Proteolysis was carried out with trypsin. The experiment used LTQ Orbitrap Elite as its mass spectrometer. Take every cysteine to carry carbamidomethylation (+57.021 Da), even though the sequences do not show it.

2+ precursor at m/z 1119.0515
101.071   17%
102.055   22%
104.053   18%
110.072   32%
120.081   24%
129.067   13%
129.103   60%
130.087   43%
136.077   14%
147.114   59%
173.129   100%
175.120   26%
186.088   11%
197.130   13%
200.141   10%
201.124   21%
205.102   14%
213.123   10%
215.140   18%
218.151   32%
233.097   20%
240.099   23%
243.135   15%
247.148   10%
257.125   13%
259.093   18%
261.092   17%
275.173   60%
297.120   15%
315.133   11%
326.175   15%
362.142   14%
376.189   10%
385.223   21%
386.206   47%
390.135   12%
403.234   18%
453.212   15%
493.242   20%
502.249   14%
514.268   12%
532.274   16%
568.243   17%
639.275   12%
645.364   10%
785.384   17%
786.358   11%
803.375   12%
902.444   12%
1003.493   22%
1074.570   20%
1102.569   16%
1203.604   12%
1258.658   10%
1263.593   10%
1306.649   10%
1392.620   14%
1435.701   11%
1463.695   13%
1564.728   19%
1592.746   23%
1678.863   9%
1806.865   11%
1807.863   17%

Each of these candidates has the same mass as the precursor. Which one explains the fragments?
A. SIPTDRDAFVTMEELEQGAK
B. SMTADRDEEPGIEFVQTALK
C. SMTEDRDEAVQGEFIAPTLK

A, that is, SIPTDRDAFVTMEELEQGAK.

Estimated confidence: secure, 99%
Annotation:
a2: 173.129
y1-H2O: 129.103
y3: 275.173
y1: 147.114
y4-NH3: 386.206
y1-NH3: 130.087
y2: 218.151
imm. F: 120.081
b14: 1592.746
imm. E: 102.055
b9: 1003.493
b2: 201.124
y4-H2O: 385.223
int(TM): 233.097
a10: 1074.570
int(EL-CO): 215.140
y4: 403.234
imm. M: 104.053
int(EE): 259.093
int(ME): 261.092
b7: 785.384
imm. Q: 101.071
y5: 532.274
b10: 1102.569
int(EQG-H2O): 297.120
int(EL): 243.135
int(TME): 362.142
int(TM-CO): 205.102
int(GA): 129.067
b13: 1463.695
int(QGA): 257.125
b11: 1203.604
int(MEE): 390.135
y5-H2O: 514.268
y13-NH3: 1435.701
int(EQG): 315.133
int(QG): 186.088
y6: 645.364
y2-H2O: 200.141
int(FV): 247.148